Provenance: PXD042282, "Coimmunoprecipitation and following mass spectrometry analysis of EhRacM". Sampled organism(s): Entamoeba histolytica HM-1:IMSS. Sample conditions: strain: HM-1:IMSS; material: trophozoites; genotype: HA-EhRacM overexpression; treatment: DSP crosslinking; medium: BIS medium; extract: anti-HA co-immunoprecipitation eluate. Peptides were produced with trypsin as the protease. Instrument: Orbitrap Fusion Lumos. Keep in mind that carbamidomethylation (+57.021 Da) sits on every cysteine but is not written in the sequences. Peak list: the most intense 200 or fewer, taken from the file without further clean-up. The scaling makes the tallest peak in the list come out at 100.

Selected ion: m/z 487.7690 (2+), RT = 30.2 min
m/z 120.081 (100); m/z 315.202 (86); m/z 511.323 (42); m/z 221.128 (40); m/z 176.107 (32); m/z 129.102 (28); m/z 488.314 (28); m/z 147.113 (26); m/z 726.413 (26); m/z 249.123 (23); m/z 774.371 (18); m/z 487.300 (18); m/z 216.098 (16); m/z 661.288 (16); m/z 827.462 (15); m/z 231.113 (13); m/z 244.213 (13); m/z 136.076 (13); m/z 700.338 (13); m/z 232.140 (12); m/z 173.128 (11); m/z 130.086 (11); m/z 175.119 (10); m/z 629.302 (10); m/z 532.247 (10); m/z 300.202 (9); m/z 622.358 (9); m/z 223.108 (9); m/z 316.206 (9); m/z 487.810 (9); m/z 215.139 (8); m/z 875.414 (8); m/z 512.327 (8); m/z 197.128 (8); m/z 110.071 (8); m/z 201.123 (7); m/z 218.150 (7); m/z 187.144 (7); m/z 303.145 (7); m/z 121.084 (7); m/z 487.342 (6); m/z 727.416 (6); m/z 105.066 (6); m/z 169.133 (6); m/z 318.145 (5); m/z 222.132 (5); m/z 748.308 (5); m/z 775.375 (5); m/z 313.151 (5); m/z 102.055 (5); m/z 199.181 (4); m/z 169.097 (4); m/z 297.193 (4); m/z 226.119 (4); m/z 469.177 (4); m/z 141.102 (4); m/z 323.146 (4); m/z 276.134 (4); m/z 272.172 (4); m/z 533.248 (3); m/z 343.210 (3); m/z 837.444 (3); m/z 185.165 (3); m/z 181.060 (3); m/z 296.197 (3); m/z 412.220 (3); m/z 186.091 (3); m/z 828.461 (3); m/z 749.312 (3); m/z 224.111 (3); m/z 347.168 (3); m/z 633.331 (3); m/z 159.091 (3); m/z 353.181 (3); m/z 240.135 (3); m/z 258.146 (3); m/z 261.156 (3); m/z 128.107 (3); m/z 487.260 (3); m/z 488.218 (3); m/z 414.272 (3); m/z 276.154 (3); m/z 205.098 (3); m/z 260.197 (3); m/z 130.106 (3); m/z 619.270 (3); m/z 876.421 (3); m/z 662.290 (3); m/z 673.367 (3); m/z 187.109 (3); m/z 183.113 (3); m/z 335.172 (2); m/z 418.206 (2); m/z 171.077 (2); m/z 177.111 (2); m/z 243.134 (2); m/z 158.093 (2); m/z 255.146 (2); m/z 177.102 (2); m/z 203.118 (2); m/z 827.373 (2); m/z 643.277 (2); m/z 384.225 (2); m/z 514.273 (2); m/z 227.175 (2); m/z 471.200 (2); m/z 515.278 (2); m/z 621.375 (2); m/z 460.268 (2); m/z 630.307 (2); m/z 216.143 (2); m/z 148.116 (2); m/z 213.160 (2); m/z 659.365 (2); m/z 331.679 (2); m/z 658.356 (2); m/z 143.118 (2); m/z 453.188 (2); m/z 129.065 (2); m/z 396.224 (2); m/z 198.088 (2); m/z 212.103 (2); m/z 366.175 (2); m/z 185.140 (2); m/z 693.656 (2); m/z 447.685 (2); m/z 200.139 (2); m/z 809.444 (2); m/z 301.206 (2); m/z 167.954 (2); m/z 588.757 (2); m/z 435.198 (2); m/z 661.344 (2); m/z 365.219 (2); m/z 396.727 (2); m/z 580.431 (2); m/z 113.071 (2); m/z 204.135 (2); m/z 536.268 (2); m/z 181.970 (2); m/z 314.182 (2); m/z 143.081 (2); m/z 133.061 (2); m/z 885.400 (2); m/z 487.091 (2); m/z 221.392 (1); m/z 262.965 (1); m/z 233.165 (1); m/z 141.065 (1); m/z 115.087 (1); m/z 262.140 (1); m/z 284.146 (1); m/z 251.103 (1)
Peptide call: FTSQPVPAK (99%)
Calculated mass: 973.5233 Da; Precursor mass error: +0.2 ppm; Bonds covered: 7 of 8; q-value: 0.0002; Observed mass: 973.523 Da
Explained peaks:
mz,ion
147.113,y1
218.150,y2
315.202,y3
414.272,y4
511.323,y5
726.413,y7
827.462,y8
249.123,b2
129.102,y1-18
130.086,y1-17
200.139,y2-18
201.123,y2-17
297.193,y3-18
622.358,y6-17
809.444,y8-18
231.113,b2-18
318.145,b3-18
221.128,a2
141.102,PA-28 internal
169.097,PA internal
169.133,PV-28 internal
197.128,PV internal
198.088,SQ-18 internal
216.098,SQ internal
226.119,QP internal
313.151,SQP internal
365.219,PVPA internal
412.220,SQPV internal
120.081,immonium F
121.084,immonium F 13C
130.106,y1-18 13C
148.116,y1 13C
222.132,a2 13C
316.206,y3 13C
512.327,y5 13C
727.416,y7 13C
828.461,y8 13C
Probable second peptide in the scan: VTLENADGR (2+), giving y1 175.119, y2 232.140, y3 347.168, y4 418.206, y5 532.247, y6 661.288, y7 774.371